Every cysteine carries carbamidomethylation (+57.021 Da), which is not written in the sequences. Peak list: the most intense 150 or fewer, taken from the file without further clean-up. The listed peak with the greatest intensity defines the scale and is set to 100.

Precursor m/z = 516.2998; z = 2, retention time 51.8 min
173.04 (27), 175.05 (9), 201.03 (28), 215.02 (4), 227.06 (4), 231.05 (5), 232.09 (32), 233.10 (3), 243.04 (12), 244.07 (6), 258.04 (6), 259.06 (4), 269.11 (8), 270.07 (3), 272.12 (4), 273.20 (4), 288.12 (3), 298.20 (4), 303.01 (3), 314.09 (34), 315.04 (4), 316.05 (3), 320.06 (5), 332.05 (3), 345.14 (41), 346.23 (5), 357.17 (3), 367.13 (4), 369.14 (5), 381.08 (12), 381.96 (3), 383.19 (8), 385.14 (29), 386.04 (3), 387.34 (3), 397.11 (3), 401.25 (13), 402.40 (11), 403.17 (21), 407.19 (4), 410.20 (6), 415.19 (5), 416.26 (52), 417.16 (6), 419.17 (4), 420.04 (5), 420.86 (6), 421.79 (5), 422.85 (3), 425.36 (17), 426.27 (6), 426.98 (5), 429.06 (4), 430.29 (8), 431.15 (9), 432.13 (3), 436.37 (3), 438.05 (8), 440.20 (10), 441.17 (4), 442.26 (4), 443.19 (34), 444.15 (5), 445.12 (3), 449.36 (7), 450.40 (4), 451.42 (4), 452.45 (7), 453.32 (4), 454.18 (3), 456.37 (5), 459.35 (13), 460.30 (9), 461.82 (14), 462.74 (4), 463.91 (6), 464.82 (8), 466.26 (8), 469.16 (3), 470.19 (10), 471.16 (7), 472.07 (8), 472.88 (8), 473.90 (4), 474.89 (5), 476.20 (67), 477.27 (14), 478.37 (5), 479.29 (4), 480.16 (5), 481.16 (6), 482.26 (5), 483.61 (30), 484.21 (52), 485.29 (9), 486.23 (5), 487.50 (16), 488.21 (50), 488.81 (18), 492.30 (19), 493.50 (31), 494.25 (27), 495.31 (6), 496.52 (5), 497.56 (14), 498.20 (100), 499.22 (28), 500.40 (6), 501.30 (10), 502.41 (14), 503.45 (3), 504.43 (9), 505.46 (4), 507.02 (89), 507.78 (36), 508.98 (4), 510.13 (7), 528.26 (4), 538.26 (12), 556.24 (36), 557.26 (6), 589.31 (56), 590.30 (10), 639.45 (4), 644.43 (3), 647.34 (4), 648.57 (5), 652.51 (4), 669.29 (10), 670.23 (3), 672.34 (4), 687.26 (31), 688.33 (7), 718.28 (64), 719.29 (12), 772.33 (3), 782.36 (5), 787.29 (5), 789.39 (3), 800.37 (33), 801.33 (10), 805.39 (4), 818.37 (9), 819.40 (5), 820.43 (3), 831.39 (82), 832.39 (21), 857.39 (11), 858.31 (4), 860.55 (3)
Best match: SLLELMIGR
ID confidence: 0.99
Alternative assignments: -
Mods: none
Elemental formula: C45H82N12O13S
Calculated mass: 1030.5845 Da
Mass error: +0.5 ppm
Explained intensity: 44%
Backbone bonds with an ion: 7 of 8
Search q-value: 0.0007
Cleavage: one end was not made by the enzyme
Residues whose order the peaks leave open: S1-L2
Fragment assignments:
507.02	prec-H2O(2+)
831.39	y7
476.20	y4
718.28	y6
589.31	y5
416.26	y7(2+)
345.14	y3
556.24	b5
314.09	b3
443.19	b4
800.37	b7
232.09	y2
687.26	b6
201.03	b2
173.04	a2
832.39	y7 isotope
477.27	y4 isotope
719.29	y6 isotope
538.26	b5-H2O
857.39	b8
669.29	b6-H2O
590.30	y5 isotope
801.33	b7 isotope
175.05	y1
688.33	b6 isotope
557.26	b5 isotope
782.36	b7-H2O
444.15	b4 isotope
858.31	b8 isotope
670.23	b6-H2O isotope

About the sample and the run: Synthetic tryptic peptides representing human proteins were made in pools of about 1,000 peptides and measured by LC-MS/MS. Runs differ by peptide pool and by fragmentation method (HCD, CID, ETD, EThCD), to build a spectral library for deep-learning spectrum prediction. The sample: run type: standard; material: synthetic tryptic peptide pool. Fragmentation by CID; spectra measured on Orbitrap Fusion ETD. Fragments were measured at unit resolution, so match them within 0.5 m/z. Sample: chemically synthesised peptides.